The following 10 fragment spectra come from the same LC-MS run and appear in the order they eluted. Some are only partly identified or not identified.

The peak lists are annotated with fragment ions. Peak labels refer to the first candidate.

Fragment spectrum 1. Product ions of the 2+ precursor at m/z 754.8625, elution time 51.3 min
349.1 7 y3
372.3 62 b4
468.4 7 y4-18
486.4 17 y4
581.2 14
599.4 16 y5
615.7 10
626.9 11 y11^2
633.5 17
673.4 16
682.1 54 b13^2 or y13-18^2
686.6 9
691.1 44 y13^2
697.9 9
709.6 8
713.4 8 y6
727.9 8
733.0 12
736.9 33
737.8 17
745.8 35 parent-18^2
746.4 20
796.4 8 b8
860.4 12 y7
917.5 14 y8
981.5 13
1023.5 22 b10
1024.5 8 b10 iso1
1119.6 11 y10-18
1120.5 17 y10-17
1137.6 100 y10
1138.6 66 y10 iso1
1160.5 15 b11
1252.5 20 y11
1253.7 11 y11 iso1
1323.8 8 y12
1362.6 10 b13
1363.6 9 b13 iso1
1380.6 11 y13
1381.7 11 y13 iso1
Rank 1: KGAN[Deamidated]GYGFNLHSDK [99%]
Precursor error: +3.2 ppm; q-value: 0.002

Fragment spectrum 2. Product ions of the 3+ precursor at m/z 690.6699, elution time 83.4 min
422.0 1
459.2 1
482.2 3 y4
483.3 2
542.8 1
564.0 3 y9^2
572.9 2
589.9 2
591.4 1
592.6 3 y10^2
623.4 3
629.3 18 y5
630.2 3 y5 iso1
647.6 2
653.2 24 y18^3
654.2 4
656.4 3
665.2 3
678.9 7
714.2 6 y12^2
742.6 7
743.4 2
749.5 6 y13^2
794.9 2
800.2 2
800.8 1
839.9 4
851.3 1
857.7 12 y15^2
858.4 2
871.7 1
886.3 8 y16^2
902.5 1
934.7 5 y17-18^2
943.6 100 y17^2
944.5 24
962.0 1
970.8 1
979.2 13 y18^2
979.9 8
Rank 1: LAN[Deamidated]GDTANEGRVEIFYSGR [65%] or LANGDTAN[Deamidated]EGRVEIFYSGR [15%]
Protein match: Galectin-3-binding protein (CANT1, A0A8C0RWJ2); Location: 403-421

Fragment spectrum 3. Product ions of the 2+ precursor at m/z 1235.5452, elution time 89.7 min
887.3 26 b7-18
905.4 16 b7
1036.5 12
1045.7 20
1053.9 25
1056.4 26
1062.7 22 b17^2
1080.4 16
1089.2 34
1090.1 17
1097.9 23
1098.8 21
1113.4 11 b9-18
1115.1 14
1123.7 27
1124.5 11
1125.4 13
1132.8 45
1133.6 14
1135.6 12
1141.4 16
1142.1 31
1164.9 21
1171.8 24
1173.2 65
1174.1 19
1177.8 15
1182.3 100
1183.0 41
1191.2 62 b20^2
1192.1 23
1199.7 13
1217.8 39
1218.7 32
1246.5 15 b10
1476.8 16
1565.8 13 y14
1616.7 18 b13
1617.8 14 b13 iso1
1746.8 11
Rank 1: EEFTHTC[Carbamidomethyl]PEDKEIENTYASVA [90%]
Precursor error: +4.7 ppm; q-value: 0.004; Protein match: Chloride intracellular channel protein (CLIC2, A0A8C0TF26); Location: 215-235; Cleavage: one end was not made by the enzyme

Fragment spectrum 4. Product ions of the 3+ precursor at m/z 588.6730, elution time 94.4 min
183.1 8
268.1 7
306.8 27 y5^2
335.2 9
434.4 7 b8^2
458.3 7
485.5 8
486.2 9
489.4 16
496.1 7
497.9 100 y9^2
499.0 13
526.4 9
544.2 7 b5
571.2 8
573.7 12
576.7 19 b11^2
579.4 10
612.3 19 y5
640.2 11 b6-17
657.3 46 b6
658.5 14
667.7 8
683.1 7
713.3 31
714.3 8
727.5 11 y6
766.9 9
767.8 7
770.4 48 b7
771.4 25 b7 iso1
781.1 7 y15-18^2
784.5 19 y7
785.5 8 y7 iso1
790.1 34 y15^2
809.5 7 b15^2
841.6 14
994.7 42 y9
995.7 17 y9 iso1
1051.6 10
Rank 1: [Carbamidomethyl]-KGDDALLPIGDLRPVK [45%] or K[Carbamidomethyl]GDDALLPIGDLRPVK [15%]

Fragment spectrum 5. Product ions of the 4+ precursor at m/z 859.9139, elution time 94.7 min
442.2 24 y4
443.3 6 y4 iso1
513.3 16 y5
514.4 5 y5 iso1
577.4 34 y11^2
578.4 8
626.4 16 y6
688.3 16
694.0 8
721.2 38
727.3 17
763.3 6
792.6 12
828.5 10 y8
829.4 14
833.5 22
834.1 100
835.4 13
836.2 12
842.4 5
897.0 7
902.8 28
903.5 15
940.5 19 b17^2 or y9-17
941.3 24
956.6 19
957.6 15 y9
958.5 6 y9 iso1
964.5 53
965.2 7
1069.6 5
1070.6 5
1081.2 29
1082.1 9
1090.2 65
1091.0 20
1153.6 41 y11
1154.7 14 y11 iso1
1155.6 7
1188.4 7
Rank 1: [Carbamidomethyl]-SGTHTLPVEQGDMQGHFSMSVPVESDIAPVAR [10%] or SGTH[Carbamidomethyl]TLPVEQGDMQGHFSMSVPVESDIAPVAR [5%] or SGTHTLPVEQGDMQGH[Carbamidomethyl]FSMSVPVESDIAPVAR [5%] or SGTHTLPVEQGDM[Carbamidomethyl]QGHFSMSVPVESDIAPVAR [5%]

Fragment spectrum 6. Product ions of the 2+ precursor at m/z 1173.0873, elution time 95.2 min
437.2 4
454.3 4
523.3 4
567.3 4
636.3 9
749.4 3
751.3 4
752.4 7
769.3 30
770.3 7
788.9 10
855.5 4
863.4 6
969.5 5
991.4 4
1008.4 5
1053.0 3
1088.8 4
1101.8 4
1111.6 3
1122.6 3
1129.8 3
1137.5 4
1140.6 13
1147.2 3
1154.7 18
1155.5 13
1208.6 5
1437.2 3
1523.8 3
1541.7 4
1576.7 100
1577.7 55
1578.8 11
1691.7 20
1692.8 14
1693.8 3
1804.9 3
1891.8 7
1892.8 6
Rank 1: unassigned

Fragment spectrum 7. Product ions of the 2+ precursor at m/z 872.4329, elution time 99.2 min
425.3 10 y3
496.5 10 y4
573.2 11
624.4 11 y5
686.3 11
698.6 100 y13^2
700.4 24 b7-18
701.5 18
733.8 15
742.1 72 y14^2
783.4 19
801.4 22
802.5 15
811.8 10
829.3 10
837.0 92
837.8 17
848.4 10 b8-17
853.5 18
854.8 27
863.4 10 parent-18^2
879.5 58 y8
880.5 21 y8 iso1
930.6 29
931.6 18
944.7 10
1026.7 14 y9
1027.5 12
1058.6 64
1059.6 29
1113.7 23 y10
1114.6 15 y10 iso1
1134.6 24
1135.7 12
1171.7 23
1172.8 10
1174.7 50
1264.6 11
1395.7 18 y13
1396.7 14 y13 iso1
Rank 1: NFSPGQSFPASQAHLR [99%]
Precursor error: +1.4 ppm; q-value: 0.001; Protein match: Alpha-2-macroglobulin (A2M, Q7SIH1); Location: 571-586; Cleavage: one end was not made by the enzyme

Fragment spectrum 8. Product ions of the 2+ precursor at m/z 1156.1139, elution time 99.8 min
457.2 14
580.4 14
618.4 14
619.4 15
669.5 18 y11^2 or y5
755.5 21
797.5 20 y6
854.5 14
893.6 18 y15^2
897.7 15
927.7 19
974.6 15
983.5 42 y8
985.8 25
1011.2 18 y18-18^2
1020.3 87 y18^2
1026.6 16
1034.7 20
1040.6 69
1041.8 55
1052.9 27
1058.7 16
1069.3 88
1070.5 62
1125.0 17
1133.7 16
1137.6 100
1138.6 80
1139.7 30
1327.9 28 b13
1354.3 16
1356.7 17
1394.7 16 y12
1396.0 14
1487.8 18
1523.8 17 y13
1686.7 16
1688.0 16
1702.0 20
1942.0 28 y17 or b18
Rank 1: GLTPGVVYEGQLISVQHYGHR as its M+1 isotope [99%]
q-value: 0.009; Protein match: Fibronectin (FN1, Q28275); Location: 634-654

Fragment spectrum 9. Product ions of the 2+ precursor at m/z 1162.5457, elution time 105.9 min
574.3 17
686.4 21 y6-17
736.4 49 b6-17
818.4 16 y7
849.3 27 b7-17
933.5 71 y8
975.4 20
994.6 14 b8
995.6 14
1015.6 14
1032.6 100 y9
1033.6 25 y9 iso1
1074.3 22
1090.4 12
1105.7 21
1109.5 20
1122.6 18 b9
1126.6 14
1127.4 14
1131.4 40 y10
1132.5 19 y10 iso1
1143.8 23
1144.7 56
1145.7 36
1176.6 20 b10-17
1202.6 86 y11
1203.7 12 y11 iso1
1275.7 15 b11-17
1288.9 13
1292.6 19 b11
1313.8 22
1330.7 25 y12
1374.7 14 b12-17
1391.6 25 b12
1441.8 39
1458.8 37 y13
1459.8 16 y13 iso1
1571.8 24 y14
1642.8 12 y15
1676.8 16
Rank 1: QFYDQALQQAVVDDE[Carbamidomethyl]ANNAK [10%] or QFYDQALQQAVVDD[Carbamidomethyl]EANNAK [10%] or QFYDQALQQAVVDDEANNAK[Carbamidomethyl] [10%]

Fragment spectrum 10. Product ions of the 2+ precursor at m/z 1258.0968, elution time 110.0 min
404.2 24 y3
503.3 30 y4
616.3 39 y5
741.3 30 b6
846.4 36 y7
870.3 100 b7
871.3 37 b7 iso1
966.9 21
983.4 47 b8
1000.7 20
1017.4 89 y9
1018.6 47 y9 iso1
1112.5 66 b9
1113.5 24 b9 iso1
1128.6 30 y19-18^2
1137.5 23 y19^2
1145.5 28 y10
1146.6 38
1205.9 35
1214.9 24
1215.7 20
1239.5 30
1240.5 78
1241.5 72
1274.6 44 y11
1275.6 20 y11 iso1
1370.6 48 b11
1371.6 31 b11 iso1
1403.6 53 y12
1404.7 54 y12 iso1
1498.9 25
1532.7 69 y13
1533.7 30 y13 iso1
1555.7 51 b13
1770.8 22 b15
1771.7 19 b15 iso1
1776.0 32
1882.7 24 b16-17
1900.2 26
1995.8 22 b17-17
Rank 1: [Carbamidomethyl]-IAQLEEELEEEQGNTELVNDR [70%]

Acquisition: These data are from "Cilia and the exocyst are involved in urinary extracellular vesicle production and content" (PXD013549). Biological source: Canis lupus familiaris. Proteins were digested with trypsin. The instrument was LTQ Orbitrap Elite. Fragments were measured at unit resolution, so match them within 0.5 m/z.